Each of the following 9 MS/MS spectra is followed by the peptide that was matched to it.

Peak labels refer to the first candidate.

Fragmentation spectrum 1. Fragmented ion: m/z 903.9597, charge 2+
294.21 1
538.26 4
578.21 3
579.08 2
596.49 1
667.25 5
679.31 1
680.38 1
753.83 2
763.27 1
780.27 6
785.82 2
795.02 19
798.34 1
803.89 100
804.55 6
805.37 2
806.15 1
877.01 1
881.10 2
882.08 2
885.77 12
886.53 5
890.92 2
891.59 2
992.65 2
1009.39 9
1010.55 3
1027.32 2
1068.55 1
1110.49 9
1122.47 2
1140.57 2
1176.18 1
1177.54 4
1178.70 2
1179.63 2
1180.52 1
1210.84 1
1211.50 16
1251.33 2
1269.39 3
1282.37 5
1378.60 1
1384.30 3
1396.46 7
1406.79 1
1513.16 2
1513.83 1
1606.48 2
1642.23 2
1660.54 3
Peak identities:
538.26  y4
667.25  y5 +E
1009.39  y8 +TQL
1110.49  y9 +T
1211.50  y10 +T
1282.37  y11 +A
1396.46  y12 +N
803.89  y14 2+ +PL
798.34  b8
1140.57  b11 +TQL
1269.39  b12 +E
1660.54  b15 +DEF
795.02  y14-H2O 2+
578.21  b6-H2O
Top candidate: SLPLNATTTQLEDEFK
Conf.: 99%
Modified residues: none; Cleavages seen: 9 of 15; Measured neutral mass: 1805.905 Da

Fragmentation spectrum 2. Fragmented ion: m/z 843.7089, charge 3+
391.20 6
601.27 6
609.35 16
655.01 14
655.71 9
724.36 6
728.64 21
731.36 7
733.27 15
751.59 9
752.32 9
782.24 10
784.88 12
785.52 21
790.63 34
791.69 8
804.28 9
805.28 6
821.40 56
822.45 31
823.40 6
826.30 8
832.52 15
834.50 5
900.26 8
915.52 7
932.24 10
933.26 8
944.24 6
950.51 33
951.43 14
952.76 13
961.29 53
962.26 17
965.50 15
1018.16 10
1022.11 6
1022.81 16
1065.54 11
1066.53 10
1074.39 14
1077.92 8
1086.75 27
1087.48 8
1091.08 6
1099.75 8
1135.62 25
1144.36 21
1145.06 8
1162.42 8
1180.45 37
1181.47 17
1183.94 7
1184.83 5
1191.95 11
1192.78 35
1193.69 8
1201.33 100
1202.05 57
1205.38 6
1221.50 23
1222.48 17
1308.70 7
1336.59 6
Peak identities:
609.35  y5
724.36  y6 +D
821.40  y7 +P
950.51  y8 +E
1065.54  y9 +D
1180.45  y10 +D
1308.70  y11 +K
655.01  y11 2+
728.64  y12 2+ +F
784.88  y13 2+ +L
900.26  y15 2+ +DD
965.50  y16 2+ +M
1022.11  y17 2+ +L
1086.75  y18 2+ +E
1144.36  y19 2+ +D
1201.33  y20 2+ +N
731.36  b6
1074.39  b9 +DDL
1221.50  b10 +F
790.63  b13 2+ +KDD
1018.16  b17 2+
1099.75  b18 2+ +Y
804.28  y7-NH3
1162.42  y10-H2O
733.27  b12 2+ or b18 3+
961.29  b8 or b16 2+
1191.95  b20 2+ or y20-H2O 2+
822.45  y7 M+1
951.43  y8 M+1
1181.47  y10 M+1
1222.48  b10 M+1
Top candidate: KNDELMDDLFKDDEPDNYANK
Conf.: 99%
Modified residues: none; Cleavages seen: 17 of 20; Protein match: Os12g0502200 protein (LOC_Os12g31800, Q2QQ97); Measured neutral mass: 2528.105 Da

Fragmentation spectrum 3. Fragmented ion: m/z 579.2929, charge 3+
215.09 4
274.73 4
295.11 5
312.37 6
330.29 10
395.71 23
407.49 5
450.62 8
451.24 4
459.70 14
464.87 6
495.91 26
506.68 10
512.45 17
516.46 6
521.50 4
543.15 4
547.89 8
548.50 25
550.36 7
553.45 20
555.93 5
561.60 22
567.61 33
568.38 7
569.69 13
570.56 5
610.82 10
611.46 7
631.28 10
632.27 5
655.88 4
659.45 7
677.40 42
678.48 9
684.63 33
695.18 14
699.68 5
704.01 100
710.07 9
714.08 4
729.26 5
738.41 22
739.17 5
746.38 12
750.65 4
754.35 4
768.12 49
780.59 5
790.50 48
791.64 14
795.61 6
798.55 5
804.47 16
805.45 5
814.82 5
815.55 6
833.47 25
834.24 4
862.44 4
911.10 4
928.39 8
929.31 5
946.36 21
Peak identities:
548.50  y4
677.40  y5 +E
790.50  y6 +I
395.71  y6 2+
495.91  y8 2+ +SI
553.45  y9 2+ +D
610.82  y10 2+ +D
704.01  y11 2+ +W
768.12  y12 2+ +K
512.45  y12 3+
330.29  b3 +SNK
516.46  b4 +W
631.28  b5 +D
746.38  b6 +D
833.47  b7 +S
946.36  b8 +I
795.61  b13 2+
659.45  y5-H2O
928.39  b8-H2O
632.27  b5 M+1
678.48  y5 M+1
791.64  y6 M+1
929.31  b8-H2O M+1
Top candidate: SNKWDDSIIESWKK
Conf.: 99%
Modified residues: none; Cleavages seen: 10 of 13; Measured neutral mass: 1734.857 Da

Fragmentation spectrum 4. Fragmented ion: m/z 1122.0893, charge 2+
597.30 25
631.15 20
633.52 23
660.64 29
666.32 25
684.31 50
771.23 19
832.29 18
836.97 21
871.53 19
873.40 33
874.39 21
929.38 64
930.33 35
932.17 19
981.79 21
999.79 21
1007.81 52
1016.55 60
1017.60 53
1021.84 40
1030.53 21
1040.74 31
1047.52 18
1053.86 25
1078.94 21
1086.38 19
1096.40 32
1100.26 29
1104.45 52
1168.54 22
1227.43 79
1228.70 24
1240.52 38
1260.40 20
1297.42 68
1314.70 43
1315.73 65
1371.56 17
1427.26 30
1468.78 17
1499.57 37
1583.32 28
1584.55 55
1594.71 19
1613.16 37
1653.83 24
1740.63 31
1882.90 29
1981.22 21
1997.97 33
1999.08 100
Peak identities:
660.64  y6
832.29  y8 +GD
929.38  y9 +P
1016.55  y10 +S
1499.57  y14
1613.16  y15 +L
1740.63  y16 +K
1007.81  y19 2+ +SGE
631.15  b6
873.40  b8 +LE
1227.43  b11 +LQL
1314.70  b12 +S
1468.78  b14 +PG
1882.90  b18
1997.97  b19 +D
1594.71  y15-H2O
1653.83  b16-NH3
874.39  b8 M+1
930.33  y9 M+1
Top candidate: TQSGEKLELQLSPGDSVIDVK
Conf.: 99%
Modified residues: none; Cleavages seen: 12 of 20; Measured neutral mass: 2242.164 Da

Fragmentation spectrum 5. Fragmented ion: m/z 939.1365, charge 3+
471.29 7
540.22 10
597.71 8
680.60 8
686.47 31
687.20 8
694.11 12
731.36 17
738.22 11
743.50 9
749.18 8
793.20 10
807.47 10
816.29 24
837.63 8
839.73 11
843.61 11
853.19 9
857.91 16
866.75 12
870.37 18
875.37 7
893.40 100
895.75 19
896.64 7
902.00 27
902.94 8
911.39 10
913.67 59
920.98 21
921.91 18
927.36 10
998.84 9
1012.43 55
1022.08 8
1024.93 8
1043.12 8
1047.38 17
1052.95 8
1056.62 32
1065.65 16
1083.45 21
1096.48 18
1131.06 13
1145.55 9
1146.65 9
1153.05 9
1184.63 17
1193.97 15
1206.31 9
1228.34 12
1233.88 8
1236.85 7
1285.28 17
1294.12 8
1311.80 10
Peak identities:
913.67  y7
1012.43  y8 +V
1083.45  y9 +A
1184.63  y10 +T
895.75  y16 2+
1065.65  y19 2+ +PEI
1193.97  y21 2+ +EQ
1294.12  y23 2+ +AE
686.47  b6
738.22  b13 2+
866.75  b16 2+ +GVT
1056.62  y19-H2O 2+
540.22  b5-H2O
807.47  b15-H2O 2+
857.91  b16-H2O 2+
893.40  b17-H2O 2+
1146.65  b21-H2O 2+
816.29  y6 or b15 2+
Top candidate: VEAEEQPEISEAYGVTAVPYFVFLK
Conf.: 90%
Modified residues: none; Cleavages seen: 9 of 24; Measured neutral mass: 2814.388 Da

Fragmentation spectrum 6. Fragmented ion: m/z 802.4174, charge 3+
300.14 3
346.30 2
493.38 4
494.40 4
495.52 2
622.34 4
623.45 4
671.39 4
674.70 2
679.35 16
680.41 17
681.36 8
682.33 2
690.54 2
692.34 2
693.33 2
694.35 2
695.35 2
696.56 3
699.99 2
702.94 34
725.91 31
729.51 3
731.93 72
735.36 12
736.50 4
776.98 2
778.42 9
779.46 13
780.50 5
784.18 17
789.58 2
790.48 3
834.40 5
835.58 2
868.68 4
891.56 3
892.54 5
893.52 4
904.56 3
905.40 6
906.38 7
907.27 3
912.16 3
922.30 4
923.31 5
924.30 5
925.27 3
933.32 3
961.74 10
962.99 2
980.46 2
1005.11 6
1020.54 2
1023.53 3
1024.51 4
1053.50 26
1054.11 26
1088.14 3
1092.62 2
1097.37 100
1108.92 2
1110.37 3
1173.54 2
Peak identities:
735.36  y7
834.40  y8 +V
1020.54  y10 +SV
789.58  y15 2+
868.68  y17 2+ +TG
961.74  y19 2+ +GE
1005.11  y20 2+ +S
1053.50  y21 2+ +P
702.94  y21 3+
1097.37  y22 2+ +S
731.93  y22 3+
300.14  b3 +LVS
725.91  y22-H2O 3+
736.50  y7 M+1
835.58  y8 M+1
Top candidate: LVSPSGETGMLVVDSVVPEGPAHK
Conf.: 90%
Modified residues: none; Cleavages seen: 9 of 23; Measured neutral mass: 2404.230 Da

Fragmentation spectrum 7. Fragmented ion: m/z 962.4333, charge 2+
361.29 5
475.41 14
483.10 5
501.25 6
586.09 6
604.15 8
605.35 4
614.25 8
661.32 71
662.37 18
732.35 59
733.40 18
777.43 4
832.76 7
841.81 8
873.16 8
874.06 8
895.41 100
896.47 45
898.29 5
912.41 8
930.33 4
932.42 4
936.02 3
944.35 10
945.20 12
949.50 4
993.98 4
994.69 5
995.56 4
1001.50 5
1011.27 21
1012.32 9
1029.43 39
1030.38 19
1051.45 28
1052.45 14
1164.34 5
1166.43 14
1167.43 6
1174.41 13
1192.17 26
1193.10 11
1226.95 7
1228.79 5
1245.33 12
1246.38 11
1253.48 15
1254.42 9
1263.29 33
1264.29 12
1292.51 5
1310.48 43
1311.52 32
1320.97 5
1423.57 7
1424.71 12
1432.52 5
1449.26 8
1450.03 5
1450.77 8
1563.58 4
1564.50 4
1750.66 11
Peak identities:
361.29  y2 +WR
604.15  y4 +EN
661.32  y5 +G
732.35  y6 +A
895.41  y7 +Y
1051.45  y9 +GV
1166.43  y10 +D
1253.48  y11 +S
1310.48  y12 +G
1423.57  y13 +L
841.81  y15 2+ +EE
501.25  b4
614.25  b5 +L
930.33  b9
1029.43  b10 +V
1563.58  b15
1292.51  y12-H2O
483.10  b4-H2O
912.41  b9-H2O
1174.41  b11-H2O
1001.50  a10
605.35  y4 M+1
662.37  y5 M+1
733.40  y6 M+1
896.47  y7 M+1
1030.38  b10 M+1
1052.45  y9 M+1
1167.43  y10 M+1
1254.42  y11 M+1
1311.52  y12 M+1
1564.50  b15 M+1
Top candidate: IEEELGSDGVYAGENWR
Conf.: 99%
Modified residues: none; Cleavages seen: 12 of 16; Measured neutral mass: 1922.852 Da

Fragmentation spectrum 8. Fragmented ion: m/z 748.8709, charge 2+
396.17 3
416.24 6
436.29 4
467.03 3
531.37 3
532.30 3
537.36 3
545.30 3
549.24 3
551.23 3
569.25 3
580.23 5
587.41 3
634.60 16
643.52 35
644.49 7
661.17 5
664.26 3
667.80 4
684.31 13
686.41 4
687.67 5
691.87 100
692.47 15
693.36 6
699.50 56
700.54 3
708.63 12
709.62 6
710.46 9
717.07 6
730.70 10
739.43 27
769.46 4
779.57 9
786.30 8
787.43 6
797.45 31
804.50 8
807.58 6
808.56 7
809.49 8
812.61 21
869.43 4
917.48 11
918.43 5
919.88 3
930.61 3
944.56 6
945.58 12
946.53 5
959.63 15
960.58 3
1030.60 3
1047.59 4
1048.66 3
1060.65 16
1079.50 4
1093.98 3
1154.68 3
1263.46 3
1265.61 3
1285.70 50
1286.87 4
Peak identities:
531.37  y5
804.50  y7 +C[Carbamidomethyl]L
917.48  y8 +L
1030.60  y9 +L
396.17  b3 +[Gln->pyro-Glu]-QHM[Oxidation]
580.23  b5 +AL
1265.61  b11
918.43  y8 M+1
Top candidate: [Gln->pyro-Glu]-QHM[Oxidation]ALLC[Carbamidomethyl]LGEIGR
Conf.: 90%
Modified residues: cyclisation to pyroglutamate on the N-terminus, oxidation on M3 and carbamidomethylation on C7; Cleavages seen: 6 of 12; Protein match: Cullin-associated NEDD8-dissociated protein 1 (Os02g0167700, B9F386); Measured neutral mass: 1495.727 Da

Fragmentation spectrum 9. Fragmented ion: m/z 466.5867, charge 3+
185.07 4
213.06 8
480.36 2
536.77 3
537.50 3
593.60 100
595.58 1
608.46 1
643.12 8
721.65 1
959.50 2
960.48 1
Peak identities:
959.50  y9
536.77  y10 2+ +I
593.60  y11 2+ +L
643.12  y12 2+ +V
213.06  b2 +IV
185.07  a2
Top candidate: IVLIDSAAMEHAK
Conf.: 90%
Modified residues: none; Cleavages seen: 4 of 12; Measured neutral mass: 1396.738 Da

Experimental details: The analysed material came from Oryza sativa. Shotgun proteogenomics of undifferentiated cultured rice cells to build a proteome database that maps peptides to the rice genome and finds novel gene features. Tryptic digests were analysed unfractionated or after strong cation exchange or isoelectric focusing fractionation. Digestion was done with trypsin. Instrument: LTQ Orbitrap. Fragment tolerance: 0.5 m/z.